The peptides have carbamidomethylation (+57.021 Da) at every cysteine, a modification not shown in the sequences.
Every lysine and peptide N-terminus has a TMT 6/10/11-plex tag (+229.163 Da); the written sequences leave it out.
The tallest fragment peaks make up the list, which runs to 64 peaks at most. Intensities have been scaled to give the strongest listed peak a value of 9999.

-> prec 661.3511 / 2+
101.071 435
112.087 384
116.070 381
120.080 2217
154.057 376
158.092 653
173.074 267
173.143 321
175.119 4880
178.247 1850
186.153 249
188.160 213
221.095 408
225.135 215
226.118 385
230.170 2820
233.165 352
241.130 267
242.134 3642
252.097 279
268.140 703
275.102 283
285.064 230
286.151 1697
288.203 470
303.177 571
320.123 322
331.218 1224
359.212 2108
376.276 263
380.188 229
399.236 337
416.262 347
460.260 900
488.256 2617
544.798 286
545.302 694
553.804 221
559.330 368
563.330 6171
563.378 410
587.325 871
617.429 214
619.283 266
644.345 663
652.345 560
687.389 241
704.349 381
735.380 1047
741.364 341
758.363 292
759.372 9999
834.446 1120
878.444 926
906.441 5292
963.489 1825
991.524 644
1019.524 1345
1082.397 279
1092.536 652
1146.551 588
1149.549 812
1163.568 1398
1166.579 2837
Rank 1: EEVGDFIQR [99%]
Elemental formula: C55[13C]4H93N14[15N]O19
Calculated mass: 1320.6877 Da
Precursor error: -0.0 ppm
Bond coverage: 8 of 8
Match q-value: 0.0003
Protein's organism: Homo sapiens
Neutral mass: 1320.688 Da
Stretches of unproven order: none
Explained peaks:
imm. Q 101.071
imm. R-17 112.087
imm. F 120.080
y1-17 158.092
y1 175.119
tag ion 230.170
y2-17 286.151
y2 303.177
int GDF 320.123
a1 331.218
b1 359.212
y3-17 399.236
y3 416.262
a2 460.260
b2 488.256
a3 559.330
y4 563.330
b3 587.325
b4 644.345
parent-18^2 652.345
y6 735.380
b5-18 741.364
b5 759.372
y7 834.446
a6 878.444
b6 906.441
y8 963.489
a7 991.524
b7 1019.524

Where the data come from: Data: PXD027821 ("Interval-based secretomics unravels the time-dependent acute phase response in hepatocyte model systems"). The sample was prepared from Homo sapiens. Sample conditions: material: secretome (cell culture supernatant). Protease: trypsin. Run on Q Exactive.